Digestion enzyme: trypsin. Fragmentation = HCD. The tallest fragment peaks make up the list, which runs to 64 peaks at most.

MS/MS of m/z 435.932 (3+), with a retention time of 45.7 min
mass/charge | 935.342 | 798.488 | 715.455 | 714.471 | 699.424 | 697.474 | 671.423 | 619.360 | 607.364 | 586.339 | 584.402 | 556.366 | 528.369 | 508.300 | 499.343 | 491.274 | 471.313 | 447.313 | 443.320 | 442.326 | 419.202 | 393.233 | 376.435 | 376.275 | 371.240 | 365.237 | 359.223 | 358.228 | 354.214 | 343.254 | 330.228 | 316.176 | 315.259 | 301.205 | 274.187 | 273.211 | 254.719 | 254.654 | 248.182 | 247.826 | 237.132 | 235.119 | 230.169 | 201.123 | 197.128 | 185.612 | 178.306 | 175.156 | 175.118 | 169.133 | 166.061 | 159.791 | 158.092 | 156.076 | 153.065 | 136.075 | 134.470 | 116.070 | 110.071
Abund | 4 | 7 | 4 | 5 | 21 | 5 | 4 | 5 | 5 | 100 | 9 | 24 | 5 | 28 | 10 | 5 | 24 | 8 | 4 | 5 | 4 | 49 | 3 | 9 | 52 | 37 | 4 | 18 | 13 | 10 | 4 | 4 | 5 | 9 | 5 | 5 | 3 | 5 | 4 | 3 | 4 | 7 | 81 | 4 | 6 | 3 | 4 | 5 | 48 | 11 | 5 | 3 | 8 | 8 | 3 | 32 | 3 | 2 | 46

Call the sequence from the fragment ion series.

Precursor at m/z 435.932 and 3+, hence neutral mass 1304.774 Da.

y ions in order from the C-terminus, measured from water plus a proton (19.018):
y1 175.118: +156.100 = R
y2 274.187: +99.069 = V
y3 371.240: +97.053 = P
y4 508.300: +137.060 = H
y5 607.364: +99.064 = V
Last y -> MH+ (whole peptide): 698.42 = a gap of unknown composition

The b ions, taken from the N-terminus, build up from a proton (1.007):
b1 301.205: +300.198 = A with the terminal +229.16
b2 358.228: +57.023 = G
b3 471.313: +113.085 = L/I
b4 586.339: +115.026 = D
b5 699.424: +113.085 = L/I
b6 798.488: +99.064 = V

The spectrum is assigned to (tmt)-AGLDIVHPVR, calculated mass 1304.777 Da. Note that the steps do not separate L from I.

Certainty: 99%
Ions assigned: imm. H 110.071, y1-NH3 158.092, int(PV-CO) 169.133, y1 175.118, int(PV) 197.128, whole tag 230.169, int(HP) 235.119, int(VH) 237.132, y4^2 254.654, a1 273.211, y2 274.187, b1 301.205, a2 330.228, y3-NH3 354.214, b2 358.228, y3 371.240, a3 443.320, b3 471.313, y4-NH3 491.274, y4 508.300, b4 586.339, y5 607.364, a5 671.423, b5 699.424, b6 798.488